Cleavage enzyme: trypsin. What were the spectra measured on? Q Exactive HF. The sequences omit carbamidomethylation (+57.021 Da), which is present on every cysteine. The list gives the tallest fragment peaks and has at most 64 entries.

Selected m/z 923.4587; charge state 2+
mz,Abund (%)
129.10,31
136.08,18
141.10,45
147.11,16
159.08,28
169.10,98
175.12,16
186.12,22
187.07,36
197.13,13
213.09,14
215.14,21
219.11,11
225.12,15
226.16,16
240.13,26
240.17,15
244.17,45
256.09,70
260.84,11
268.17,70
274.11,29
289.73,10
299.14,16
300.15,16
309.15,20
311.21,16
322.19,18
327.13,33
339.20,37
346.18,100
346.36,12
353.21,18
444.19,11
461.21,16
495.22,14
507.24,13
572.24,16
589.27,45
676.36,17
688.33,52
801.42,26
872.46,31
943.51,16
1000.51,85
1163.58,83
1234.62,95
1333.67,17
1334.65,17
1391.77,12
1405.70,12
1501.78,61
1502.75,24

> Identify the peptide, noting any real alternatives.
GESAPAVAYGAAIVGADNGR (confidence 0.99)

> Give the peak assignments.
  175.12 y1
  346.18 y3
  461.21 y4
  589.27 y6
  688.33 y7
  801.42 y8
  872.46 y9
  943.51 y10
  1000.51 y11
  1163.58 y12
  1234.62 y13
  1333.67 y14
  1501.78 y16
  187.07 b2
  274.11 b3
  444.19 y4-NH3
  572.24 y6-NH3
  256.09 b3-H2O
  327.13 b4-H2O
  495.22 b6-H2O
  159.08 a2
  141.10 int(AP-CO)
  169.10 int(AP)
  240.13 int(APA)
  268.17 int(PAV)
  339.20 int(APAV)
  136.08 imm Y

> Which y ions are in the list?
y1, y3, y4, y6, y7, y8, y9, y10, y11, y12, y13, y14 and y16.

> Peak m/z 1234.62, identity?
m/z 1234.62 is y13: the last 13 residues (AYGAAIVGADNGR), charge 1+.

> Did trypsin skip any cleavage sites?
No site was missed.